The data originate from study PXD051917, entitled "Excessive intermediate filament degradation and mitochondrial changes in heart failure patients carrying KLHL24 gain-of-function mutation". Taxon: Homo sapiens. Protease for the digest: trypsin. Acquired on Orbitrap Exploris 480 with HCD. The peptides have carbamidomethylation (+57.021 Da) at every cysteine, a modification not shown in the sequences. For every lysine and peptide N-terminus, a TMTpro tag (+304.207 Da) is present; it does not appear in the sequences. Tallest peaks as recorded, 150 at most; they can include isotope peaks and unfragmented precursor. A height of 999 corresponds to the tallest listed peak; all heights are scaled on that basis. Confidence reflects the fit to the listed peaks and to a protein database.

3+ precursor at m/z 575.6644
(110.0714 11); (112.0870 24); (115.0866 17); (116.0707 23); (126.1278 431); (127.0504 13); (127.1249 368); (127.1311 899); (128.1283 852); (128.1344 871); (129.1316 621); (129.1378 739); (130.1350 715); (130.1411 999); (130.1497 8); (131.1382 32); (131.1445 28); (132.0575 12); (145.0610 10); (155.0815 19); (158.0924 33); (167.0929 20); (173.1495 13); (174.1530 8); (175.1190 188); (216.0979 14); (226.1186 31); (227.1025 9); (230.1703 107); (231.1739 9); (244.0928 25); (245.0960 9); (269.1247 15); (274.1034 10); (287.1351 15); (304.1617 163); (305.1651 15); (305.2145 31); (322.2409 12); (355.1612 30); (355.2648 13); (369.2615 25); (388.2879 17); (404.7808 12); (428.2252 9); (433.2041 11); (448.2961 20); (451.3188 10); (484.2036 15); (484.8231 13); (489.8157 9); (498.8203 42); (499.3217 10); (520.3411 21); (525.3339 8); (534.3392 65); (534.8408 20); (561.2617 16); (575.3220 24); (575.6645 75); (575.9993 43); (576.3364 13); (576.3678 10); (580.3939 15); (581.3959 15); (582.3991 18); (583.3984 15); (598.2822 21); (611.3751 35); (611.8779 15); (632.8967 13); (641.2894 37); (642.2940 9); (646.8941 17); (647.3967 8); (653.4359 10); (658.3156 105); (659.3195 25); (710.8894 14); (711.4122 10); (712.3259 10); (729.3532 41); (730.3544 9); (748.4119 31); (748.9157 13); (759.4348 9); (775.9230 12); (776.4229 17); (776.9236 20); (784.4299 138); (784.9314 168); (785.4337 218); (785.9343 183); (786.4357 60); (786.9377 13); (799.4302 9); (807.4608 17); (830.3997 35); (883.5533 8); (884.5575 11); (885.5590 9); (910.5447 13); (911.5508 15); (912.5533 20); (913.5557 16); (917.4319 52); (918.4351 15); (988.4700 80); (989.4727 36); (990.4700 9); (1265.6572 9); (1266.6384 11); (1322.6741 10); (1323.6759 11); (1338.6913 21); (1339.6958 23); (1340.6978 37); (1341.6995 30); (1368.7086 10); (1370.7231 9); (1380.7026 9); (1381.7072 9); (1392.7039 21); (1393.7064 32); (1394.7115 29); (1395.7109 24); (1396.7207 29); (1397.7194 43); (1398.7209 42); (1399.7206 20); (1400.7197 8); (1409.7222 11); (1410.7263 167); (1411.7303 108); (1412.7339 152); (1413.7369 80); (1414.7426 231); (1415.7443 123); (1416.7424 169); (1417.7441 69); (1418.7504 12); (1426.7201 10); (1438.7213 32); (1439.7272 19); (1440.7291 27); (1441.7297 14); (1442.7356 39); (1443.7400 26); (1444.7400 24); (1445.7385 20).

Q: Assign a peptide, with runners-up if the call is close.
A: KASTAPGAEER
Assignment confidence: 99%

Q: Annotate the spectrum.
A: 175.1190 is y1, 304.1617 is y2, 433.2041 is y3, 561.2617 is y5, 658.3156 is y6, 729.3532 is y7, 830.3997 is y8, 917.4319 is y9, 988.4700 is y10, 369.2615 is b1^2+, 404.7808 is b2^2+, 448.2961 is b3^2+, 498.8203 is b4^2+, 534.3392 is b5^2+, 611.3751 is b7^2+, 646.8941 is b8^2+, 711.4122 is b9^2+, 158.0924 is y1-NH3, 287.1351 is y2-NH3, 641.2894 is y6-NH3, 712.3259 is y7-NH3, 489.8157 is b4-H2O^2+, 525.3339 is b5-H2O^2+, 575.6645 is parent^3+, 226.1186 is internal APG, 355.1612 is internal PGAE, 484.2036 is internal PGAEE, 112.0870 is imm. R-NH3, 305.2145 is tag ion, 126.1278 is tag reporter, 127.1249 is tag reporter, 127.1311 is tag reporter, 128.1283 is tag reporter, 128.1344 is tag reporter, 129.1316 is tag reporter, 129.1378 is tag reporter, 130.1350 is tag reporter, 130.1411 is tag reporter, 131.1382 is tag reporter, 131.1445 is tag reporter, 305.1651 is y2 13C, 499.3217 is b4^2+ 13C, 534.8408 is b5^2+ 13C, 575.9993 is parent^3+ 13C, 576.3364 is parent^3+ 13C2, 611.8779 is b7^2+ 13C, 642.2940 is y6-NH3 13C, 647.3967 is b8^2+ 13C, 659.3195 is y6 13C, 730.3544 is y7 13C, 918.4351 is y9 13C, 989.4727 is y10 13C, 990.4700 is y10 13C2

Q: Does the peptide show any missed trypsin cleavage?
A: Number missed: 1, directly after K1.